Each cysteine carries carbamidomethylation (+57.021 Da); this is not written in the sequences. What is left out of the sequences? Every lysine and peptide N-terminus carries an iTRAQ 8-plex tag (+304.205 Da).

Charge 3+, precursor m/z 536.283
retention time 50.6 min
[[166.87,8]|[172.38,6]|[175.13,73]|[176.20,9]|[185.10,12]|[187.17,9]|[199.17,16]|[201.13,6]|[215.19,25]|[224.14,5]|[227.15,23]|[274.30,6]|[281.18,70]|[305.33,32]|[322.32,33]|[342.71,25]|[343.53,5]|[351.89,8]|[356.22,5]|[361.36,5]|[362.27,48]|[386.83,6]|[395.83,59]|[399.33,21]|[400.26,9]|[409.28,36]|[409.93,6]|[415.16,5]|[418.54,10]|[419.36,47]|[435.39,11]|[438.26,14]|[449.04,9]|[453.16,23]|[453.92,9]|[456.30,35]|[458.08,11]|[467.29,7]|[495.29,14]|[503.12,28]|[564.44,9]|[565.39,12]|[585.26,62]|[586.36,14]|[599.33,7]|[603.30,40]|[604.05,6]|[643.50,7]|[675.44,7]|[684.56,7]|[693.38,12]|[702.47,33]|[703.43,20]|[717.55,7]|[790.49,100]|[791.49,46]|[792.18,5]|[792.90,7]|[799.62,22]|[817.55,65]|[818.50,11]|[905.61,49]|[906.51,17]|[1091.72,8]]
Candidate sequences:
#1 GGPSVDPEELFR - 99%
Modifications: only the fixed ones | Share of listed intensity explained: 60% | Bonds covered: 11 of 11 | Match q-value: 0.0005 | Order taken from the database: none
Matched peaks: 175.13 = y1, 322.32 = y2, 351.89 = b5++, 362.27 = b1, 386.83 = y6-H2O++, 395.83 = y6++, 409.28 = b6++, 419.36 = b2, 435.39 = y3, 449.04 = b7-H2O++, 453.16 = y7++, 458.08 = b7++, 503.12 = y8++, 564.44 = y4, 603.30 = b4, 643.50 = b10++, 675.44 = y5-H2O, 684.56 = b5-H2O, 693.38 = y5, 702.47 = b5, 703.43 = b5 isotope, 790.49 = y6, 791.49 = y6 isotope, 817.55 = b6, 818.50 = b6 isotope, 905.61 = y7, 906.51 = y7 isotope, 1091.72 = y9

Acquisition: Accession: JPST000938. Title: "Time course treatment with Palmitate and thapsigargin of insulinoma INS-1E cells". The biological source of the sample is Rattus rattus. Sample details: material: INS-1E insulinoma cells; strain: INS-1E. Digested with trypsin. MS/MS on LTQ Orbitrap Velos, fragmentation by CID. MS2 resolution: low (0.5 m/z tolerance).